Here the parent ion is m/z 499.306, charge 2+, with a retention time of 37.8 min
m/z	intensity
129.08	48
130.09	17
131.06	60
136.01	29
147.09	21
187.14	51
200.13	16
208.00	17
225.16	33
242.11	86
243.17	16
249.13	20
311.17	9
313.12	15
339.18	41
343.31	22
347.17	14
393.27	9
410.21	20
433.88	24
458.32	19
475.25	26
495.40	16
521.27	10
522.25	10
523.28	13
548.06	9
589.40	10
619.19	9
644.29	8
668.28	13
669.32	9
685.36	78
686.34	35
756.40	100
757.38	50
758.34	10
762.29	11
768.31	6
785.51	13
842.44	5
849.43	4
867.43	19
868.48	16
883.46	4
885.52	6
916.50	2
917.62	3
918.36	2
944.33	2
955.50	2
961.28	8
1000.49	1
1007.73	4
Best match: LQAPIQLSK, probability 0.99
Mods: none | Molecular formula: C45H80N12O13 | Monoisotopic mass: 996.5968 Da | Explained intensity: 56% | Bonds covered: 6 of 8 | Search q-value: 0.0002 | Order not shown by the fragments: L1-Q2, L7-S8
Annotated peaks: y1-H2O at 129.08 | y1 at 147.09 | b2-NH3 at 225.16 | b2 at 242.11 | b3 at 313.12 | y6 2+ at 343.31 | y3 at 347.17 | b4-NH3 at 393.27 | b4 at 410.21 | y8-H2O 2+ at 433.88 | y4 at 475.25 | b5 at 523.28 | y6 at 685.36 | y6 13C at 686.34 | y7 at 756.40 | y7 13C at 757.38 | y8-NH3 at 867.43

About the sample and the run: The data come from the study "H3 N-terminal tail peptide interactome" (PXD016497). The sample was prepared from Xenopus laevis. Conditions of this sample: material: egg extract; extract: biotinylated H3.3 N-terminal tail peptide pull-down, streptavidin beads. The peptides result from digestion with trypsin. Tandem mass spectra were obtained on Orbitrap Fusion by means of HCD fragmentation. Fragment m/z values are accurate only to about 0.5.